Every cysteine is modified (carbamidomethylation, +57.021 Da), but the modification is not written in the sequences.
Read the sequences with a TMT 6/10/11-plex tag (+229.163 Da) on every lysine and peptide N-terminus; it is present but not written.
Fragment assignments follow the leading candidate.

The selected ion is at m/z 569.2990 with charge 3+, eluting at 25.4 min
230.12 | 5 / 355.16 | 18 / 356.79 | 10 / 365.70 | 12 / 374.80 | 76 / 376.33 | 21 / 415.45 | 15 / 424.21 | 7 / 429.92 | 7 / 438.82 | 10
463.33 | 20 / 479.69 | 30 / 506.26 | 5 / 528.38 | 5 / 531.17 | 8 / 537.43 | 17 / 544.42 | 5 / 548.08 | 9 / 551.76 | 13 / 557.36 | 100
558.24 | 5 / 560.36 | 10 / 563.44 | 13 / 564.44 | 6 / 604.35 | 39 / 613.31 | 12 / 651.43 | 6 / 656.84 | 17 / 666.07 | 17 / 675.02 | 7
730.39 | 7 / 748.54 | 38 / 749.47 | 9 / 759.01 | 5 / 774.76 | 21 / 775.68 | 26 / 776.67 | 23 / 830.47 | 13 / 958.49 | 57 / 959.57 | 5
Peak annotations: 374.80 is y(5)++; 376.33 is y(1); 429.92 is y(6)-H2O++; 438.82 is y(6)++; 463.33 is y(2); 479.69 is b(6)++; 528.38 is b(7)++; 551.76 is y(8)++; 604.35 is b(3); 613.31 is b(9)-H2O++; 651.43 is y(4); 656.84 is b(10)-H2O++; 666.07 is b(10)++; 730.39 is y(5)-H2O; 748.54 is y(5); 749.47 is y(5) 13C; 830.47 is b(5); 958.49 is b(6); 959.57 is b(6) 13C
Candidate: NMEPEQPSTSK
Assignment confidence: 99%
Modifications: only the fixed ones
Calculated monoisotopic mass: 1704.8758 Da
Error: -0.4 ppm
Matched intensity: 55%
Cleavages seen: 6 of 10
Protein: Cell death regulator Aven (AVEN, Q9NQS1)
Protein positions: 336-346
Protein's organism: Homo sapiens

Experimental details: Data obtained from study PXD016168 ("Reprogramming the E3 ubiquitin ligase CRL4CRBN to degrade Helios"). Sample source (organism): Homo sapiens. Sample conditions: run type: fraction series; strain: Jurkat; material: cells; health: T-cell acute lymphoblastic leukemia cell line; time: 4 hours; tmt channels: vehicle (DMSO) x3, ALV1 1 µM, ALV2 1 µM; fraction: 22. The digesting enzyme was trypsin. Instrument: Orbitrap Fusion Lumos (fragmentation by CID). MS2 resolution: low (0.5 m/z tolerance).